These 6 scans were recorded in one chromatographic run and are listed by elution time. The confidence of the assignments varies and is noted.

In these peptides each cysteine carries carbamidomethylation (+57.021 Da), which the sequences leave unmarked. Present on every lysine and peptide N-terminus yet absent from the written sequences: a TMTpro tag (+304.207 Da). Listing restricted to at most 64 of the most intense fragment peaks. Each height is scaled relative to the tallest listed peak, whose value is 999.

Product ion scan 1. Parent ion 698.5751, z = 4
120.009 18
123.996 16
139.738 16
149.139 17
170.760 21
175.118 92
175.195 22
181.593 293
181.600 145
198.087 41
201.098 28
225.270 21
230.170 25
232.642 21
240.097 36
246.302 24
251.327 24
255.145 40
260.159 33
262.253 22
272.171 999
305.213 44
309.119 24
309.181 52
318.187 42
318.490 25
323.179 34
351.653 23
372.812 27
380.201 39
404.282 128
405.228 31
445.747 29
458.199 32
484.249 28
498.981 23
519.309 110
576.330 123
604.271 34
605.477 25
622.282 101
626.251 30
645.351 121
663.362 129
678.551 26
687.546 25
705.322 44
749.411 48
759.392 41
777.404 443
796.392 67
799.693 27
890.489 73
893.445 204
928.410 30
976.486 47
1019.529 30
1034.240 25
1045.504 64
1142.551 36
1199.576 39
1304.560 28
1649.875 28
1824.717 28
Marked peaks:
mz,ion
175.118,y1
255.145,y2-NH3
272.171,y2
305.213,whole tag
404.282,b1
484.249,y4
519.309,b2
576.330,b3
622.282,int(PPNTPD)
645.351,b4-H2O
663.362,b4
749.411,a5
759.392,b5-H2O
777.404,b5
796.392,y7
890.489,b6
893.445,y8
976.486,y9-H3PO4
1019.529,b7
Putative IDs: {"VDGSNLEGGSQQGPST(+79.97)PPNTPDPR": "strong, 90%", "VDGSNLEGGSQQGPS(+79.97)TPPNTPDPR": "very weak, 5%"}
Formula: C106[13C]7H181N32[15N]2O46P | Source protein: Myozenin-2 (Myoz2, Q9JJW5)

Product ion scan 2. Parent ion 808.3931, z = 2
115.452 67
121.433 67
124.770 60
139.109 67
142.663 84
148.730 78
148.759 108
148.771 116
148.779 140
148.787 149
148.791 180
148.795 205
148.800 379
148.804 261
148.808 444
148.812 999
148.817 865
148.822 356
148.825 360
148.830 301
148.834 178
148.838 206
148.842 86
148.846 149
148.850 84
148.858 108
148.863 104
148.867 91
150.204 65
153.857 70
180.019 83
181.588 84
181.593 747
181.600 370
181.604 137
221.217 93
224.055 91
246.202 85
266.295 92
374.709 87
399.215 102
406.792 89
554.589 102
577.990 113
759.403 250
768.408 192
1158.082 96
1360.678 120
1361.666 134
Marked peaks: nothing assigned
Putative IDs: no peptide assigned

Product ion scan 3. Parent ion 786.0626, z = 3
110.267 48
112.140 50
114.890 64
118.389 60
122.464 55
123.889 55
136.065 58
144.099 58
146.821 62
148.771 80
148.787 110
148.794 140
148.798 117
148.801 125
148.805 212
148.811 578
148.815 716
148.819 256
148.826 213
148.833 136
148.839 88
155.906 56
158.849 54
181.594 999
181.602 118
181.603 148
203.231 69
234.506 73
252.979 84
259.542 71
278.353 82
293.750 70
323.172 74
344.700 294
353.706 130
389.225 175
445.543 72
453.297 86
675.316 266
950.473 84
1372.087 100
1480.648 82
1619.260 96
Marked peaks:
mz,ion
675.316,y9
Putative IDs: {"QTTAAAAATFSEQVGGGSGGAGR": "weak, 60%"}

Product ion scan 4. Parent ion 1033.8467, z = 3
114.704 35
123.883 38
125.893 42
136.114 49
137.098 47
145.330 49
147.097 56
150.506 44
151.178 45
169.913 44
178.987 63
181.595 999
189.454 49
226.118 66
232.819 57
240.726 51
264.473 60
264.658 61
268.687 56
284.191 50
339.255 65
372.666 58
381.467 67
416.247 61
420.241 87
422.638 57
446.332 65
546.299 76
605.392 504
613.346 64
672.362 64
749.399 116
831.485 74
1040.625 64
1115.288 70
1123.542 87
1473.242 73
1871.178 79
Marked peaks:
mz,ion
226.118,int(PGA)
416.247,y5(2+)
420.241,b1
605.392,y3
749.399,b4
831.485,y5
1123.542,b8
Putative IDs: {"DETVGTTDLQQGIDPGAVS(+79.97)PEPGK": "weak, 60%"}

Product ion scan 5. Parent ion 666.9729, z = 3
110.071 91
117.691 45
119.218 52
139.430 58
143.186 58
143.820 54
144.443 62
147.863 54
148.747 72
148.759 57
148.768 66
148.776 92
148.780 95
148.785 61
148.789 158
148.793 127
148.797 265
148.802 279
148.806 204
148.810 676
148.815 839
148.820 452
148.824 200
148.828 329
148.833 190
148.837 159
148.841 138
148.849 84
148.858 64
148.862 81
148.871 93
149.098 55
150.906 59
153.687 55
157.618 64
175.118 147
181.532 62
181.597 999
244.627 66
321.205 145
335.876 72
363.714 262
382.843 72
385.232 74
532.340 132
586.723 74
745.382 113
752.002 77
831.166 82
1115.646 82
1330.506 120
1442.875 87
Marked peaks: nothing assigned
Putative IDs: no reliable match

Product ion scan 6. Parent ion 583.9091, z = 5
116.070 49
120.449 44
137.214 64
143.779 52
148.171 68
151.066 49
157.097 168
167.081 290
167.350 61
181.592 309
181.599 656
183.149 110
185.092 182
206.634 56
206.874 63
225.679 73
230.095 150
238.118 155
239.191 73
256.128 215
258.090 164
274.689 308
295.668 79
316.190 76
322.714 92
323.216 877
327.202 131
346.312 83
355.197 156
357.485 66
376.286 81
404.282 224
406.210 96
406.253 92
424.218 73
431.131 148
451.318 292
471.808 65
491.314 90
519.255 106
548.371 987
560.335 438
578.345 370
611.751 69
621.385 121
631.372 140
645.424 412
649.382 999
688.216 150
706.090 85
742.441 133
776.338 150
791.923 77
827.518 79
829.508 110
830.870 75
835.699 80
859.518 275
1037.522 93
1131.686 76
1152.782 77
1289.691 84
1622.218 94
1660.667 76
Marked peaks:
mz,ion
157.097,int(PS-CO)
167.081,int(PS-H2O)
185.092,int(PS)
230.095,int(PC-CO)
238.118,int(SAP-H2O)
256.128,int(SAP)
258.090,int(PC)
274.689,y2(2+)
323.216,y3(2+)
355.197,int(PSAV)
376.286,a1
404.282,b1
406.253,y5-H2O(2+)
424.218,int(PAPSA)
451.318,y1
491.314,b2
548.371,y2
560.335,b3-H2O
578.345,b3
621.385,a4
631.372,b4-H2O
645.424,y3
649.382,b4
829.508,y5
859.518,b6
Putative IDs: {"VSSAPIPCPS(+79.97)PSPAPSAVPSPPK": "weak, 40%", "VSSAPIPCPSPS(+79.97)PAPSAVPSPPK": "very weak, 35%", "VSSAPIPCPSPSPAPS(+79.97)AVPSPPK": "very weak, 10%"}
Source protein: BAG family molecular chaperone regulator 3 (Bag3, Q9JLV1)

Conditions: The sample analysed here came from Mus musculus. The study asks which genetic factors drive protein phosphorylation across genetically diverse mice. Heart, kidney and liver from one male and one female mouse of each of 58 Collaborative Cross strains were profiled for proteins, phosphopeptides and transcripts. Phosphorylation QTL were mapped and mediation analysis identified kinases and other regulators. Each run is a TMT multiplex of many mice. The sample: strain: Collaborative Cross strains (mixed in multiplex); material: heart; treatment: fasted 6 hours; extract: Fe-NTA phosphopeptide enrichment; multiplexed samples: male and female mice of 58 Collaborative Cross strains plus pooled reference. Digest: trypsin. The fragments were produced by HCD.